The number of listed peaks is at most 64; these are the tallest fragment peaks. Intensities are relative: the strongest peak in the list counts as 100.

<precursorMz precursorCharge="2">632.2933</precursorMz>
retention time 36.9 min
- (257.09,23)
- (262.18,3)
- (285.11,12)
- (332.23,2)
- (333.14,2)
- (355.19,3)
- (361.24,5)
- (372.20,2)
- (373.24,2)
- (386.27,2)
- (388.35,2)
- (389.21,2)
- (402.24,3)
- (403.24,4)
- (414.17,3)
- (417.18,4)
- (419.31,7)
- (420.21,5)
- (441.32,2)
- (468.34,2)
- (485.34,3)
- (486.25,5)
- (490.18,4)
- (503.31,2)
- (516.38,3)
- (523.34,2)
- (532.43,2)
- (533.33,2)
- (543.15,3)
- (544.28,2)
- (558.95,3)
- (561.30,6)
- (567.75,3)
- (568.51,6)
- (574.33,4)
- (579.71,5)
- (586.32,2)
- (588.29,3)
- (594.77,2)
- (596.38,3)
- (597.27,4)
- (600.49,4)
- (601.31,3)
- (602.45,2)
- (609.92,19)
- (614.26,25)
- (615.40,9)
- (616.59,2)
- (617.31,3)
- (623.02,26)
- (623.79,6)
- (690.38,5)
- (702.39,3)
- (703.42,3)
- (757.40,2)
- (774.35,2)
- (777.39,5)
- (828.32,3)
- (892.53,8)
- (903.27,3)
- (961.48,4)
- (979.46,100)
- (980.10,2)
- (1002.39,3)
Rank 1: [Carbamidomethyl]-NISDSEAEVSR
Estimated confidence: fair, 65%
Ions assigned: a2 257.09 | y2 262.18 | b2 285.11 | b3-NH3 355.19 | y3 361.24 | b3 372.20 | y5 561.30 | b5 574.33 | prec-H2O++ 623.02 | y6 690.38 | b6 703.42 | b7 774.35 | y7 777.39 | y9-H2O 961.48 | y9 979.46 | b9 1002.39

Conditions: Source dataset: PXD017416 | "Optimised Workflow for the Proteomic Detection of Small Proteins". The sample analysed here came from Bacillus subtilis subsp. subtilis str. 168. Sample details: strain: 168 trp+; material: cells; extract: trypsin digest; method: LTQ Orbitrap Elite, CID. Cleavage enzyme: trypsin. The method of fragmentation was CID. Low-resolution MS/MS; allow 0.5 m/z on fragment masses.